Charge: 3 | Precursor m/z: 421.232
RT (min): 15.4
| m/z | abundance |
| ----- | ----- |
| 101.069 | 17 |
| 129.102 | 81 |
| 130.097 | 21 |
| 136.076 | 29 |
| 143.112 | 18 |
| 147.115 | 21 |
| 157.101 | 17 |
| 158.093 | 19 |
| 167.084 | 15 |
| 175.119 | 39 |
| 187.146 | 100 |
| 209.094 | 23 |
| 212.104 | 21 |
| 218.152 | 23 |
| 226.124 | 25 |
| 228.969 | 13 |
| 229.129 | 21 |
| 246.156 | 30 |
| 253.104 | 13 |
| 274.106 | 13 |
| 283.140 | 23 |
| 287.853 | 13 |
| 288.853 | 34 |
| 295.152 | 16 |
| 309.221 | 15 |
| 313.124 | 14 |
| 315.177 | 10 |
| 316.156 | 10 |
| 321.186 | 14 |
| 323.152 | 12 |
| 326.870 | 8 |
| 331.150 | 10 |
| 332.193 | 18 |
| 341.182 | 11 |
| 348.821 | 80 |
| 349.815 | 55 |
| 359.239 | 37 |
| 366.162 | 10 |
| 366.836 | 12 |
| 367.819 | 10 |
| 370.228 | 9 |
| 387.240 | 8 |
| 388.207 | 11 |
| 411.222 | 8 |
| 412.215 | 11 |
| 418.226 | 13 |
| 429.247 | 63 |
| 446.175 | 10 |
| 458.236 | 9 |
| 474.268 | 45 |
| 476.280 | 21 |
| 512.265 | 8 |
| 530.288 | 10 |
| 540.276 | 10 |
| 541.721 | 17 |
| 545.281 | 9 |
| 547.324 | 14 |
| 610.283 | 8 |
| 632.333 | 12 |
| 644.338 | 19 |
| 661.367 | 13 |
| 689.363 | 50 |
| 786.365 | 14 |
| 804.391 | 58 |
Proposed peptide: KLYAANATPNAK
Probability: 99%
Also possible: -
Modified residues: none
Elemental formula: C56H92N16O17
Calculated monoisotopic mass: 1260.6826 Da
Explained intensity: 23%
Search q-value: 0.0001
From protein: 3-oxoacyl-(Acyl-carrier-protein) synthase (Cgl0836, Q8NS46)
Residues: 2067-2078
Protein's organism: Corynebacterium glutamicum
Measured neutral mass: 1260.674 Da
What each peak is: 129.102 y1-H2O | 136.076 imm. Y | 147.115 y1 | 218.152 y2 | 332.193 y3 | 387.240 b3-H2O | 412.215 y4-NH3 | 429.247 y4 | 476.280 b4 | 530.288 y5 | 547.324 b5 | 644.338 b6-NH3 | 661.367 b6

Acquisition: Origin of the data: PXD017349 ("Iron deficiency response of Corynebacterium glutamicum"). Derived from Corynebacterium glutamicum ATCC 13032. The study examines how the soil bacterium Corynebacterium glutamicum adjusts its proteome to iron limitation during growth in glucose minimal medium. Wild-type cells were grown with regular (36 µM) or low (1 µM) iron in biological triplicates, with technical replicates, and harvested in late exponential phase. They were analysed by shotgun nanoLC-MS/MS and SWATH-MS quantification. Sample conditions: strain: ATCC 13032; genotype: wild type; material: cells; medium: glucose minimal medium; time: late exponential phase; treatment: regular iron; dose: 36 µM iron. Protease used: trypsin. Instrument | TripleTOF 6600.